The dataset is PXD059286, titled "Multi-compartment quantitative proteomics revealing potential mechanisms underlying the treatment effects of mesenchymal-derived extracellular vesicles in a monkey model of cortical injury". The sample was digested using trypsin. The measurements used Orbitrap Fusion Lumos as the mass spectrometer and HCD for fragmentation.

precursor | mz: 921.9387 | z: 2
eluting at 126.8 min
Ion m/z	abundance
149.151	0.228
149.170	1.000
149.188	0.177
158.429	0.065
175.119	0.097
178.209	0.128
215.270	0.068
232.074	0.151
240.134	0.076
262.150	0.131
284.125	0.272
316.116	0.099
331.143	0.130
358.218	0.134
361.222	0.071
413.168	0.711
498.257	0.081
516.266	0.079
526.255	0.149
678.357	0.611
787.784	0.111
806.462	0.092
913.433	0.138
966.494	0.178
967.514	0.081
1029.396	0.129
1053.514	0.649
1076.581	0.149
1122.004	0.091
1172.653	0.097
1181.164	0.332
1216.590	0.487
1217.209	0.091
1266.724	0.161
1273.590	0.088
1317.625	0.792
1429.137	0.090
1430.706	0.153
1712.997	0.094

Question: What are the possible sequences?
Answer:
- PGEEITYSC(+57.02)KPGYVSR: almost certain

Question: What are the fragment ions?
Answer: [(175.119, "y1"), (262.150, "y2"), (284.125, "b3"), (316.116, "internal GEE"), (361.222, "y3"), (413.168, "b4"), (498.257, "a5"), (526.255, "b5"), (678.357, "y6"), (806.462, "y7"), (913.433, "precursor-NH3 2+"), (966.494, "y8"), (1053.514, "y9"), (1216.590, "y10"), (1317.625, "y11"), (1430.706, "y12")]

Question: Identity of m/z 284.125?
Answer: m/z 284.125 represents b3, namely the first 3 residues (PGE), charge 1+.

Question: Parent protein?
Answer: Beta-2-glycoprotein 1 (APOH, F6UM69), residues 70 to 85 (not unique: other genes encoding it, 1).

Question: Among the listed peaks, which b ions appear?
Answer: b3, b4 and b5.